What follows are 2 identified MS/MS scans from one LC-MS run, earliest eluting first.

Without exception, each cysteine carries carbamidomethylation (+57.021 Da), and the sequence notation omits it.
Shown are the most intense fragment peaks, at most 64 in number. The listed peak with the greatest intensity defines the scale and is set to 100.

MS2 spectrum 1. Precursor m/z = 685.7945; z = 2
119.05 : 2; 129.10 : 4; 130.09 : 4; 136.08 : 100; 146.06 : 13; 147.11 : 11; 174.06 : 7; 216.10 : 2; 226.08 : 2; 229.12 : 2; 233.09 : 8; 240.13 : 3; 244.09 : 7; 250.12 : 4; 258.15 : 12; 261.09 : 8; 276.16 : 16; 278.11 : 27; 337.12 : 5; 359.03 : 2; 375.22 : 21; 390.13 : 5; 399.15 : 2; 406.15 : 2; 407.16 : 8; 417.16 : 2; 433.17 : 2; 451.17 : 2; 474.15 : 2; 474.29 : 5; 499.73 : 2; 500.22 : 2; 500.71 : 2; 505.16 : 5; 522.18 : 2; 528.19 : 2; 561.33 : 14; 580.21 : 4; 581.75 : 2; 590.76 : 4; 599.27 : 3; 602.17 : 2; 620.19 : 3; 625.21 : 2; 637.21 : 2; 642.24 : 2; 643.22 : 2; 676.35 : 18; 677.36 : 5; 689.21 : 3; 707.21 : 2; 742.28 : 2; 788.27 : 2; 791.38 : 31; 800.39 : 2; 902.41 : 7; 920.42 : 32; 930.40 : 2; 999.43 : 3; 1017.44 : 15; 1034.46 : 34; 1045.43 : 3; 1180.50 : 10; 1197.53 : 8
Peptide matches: {"[Acetyl]-MYNEDDSVVEK": "99%"}
Explained intensity: 83% | Cleavages seen: 10 of 10
Fragment assignments: {"y1-H2O": 129.10, "y1-NH3": 130.09, "imm Y": 136.08, "a1": 146.06, "y1": 147.11, "b1": 174.06, "internal NE-CO": 216.10, "internal NE-H2O": 226.08, "internal VE": 229.12, "internal NE": 244.09, "internal YN-CO": 250.12, "y2-H2O": 258.15, "y2": 276.16, "internal YN": 278.11, "b2": 337.12, "y3": 375.22, "internal YNE": 407.16, "internal DDSV": 417.16, "b3": 451.17, "internal NEDD": 474.15, "y4": 474.29, "internal YNED": 522.18, "y5": 561.33, "b4": 580.21, "y10-NH3++": 590.76, "y10++": 599.27, "y6": 676.35, "y7": 791.38, "y8-H2O": 902.41, "y8": 920.42, "y9-NH3": 1017.44, "y9": 1034.46, "y10-NH3": 1180.50, "y10": 1197.53}

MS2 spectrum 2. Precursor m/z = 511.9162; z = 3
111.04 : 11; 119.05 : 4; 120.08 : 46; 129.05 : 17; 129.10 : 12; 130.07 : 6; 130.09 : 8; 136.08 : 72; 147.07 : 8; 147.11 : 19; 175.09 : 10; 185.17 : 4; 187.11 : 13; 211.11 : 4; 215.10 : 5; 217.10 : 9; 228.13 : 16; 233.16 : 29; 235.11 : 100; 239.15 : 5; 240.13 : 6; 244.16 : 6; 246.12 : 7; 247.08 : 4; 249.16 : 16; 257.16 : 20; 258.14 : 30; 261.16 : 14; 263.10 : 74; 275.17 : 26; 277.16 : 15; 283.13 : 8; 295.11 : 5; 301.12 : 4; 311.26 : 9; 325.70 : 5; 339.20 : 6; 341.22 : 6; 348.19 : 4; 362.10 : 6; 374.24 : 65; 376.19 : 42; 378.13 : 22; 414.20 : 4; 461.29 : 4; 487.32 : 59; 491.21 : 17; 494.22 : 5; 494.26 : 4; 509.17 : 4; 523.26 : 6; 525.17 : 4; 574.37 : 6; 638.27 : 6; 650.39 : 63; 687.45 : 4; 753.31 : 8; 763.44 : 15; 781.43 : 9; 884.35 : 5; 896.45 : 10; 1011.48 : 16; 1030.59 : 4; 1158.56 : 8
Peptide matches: {"DFIFDDMYIVQK": "99%"}
Explained intensity: 82% | Cleavages seen: 10 of 11
Fragment assignments: {"imm F": 120.08, "y1-H2O": 129.10, "y1-NH3": 130.09, "imm Y": 136.08, "y1": 147.11, "internal VQ": 228.13, "internal FI-CO": 233.16, "a2": 235.11, "y4++": 244.16, "internal DM": 247.08, "internal YI-CO": 249.16, "y2-H2O": 257.16, "y2-NH3": 258.14, "internal FI": 261.16, "b2": 263.10, "y2": 275.17, "internal YI": 277.16, "internal MY": 295.11, "y5++": 325.70, "internal IVQ": 341.22, "a3": 348.19, "internal DDM": 362.10, "y3": 374.24, "b3": 376.19, "internal FDD": 378.13, "y4": 487.32, "internal IFDD": 491.21, "internal FDDM": 509.17, "b4": 523.26, "internal DDMY": 525.17, "y5": 650.39, "b6": 753.31, "y6": 781.43, "b7": 884.35, "y7": 896.45, "y8": 1011.48, "y9": 1158.56}

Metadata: The sample comes from Homo sapiens. Protease used: trypsin. Dissociation method: HCD.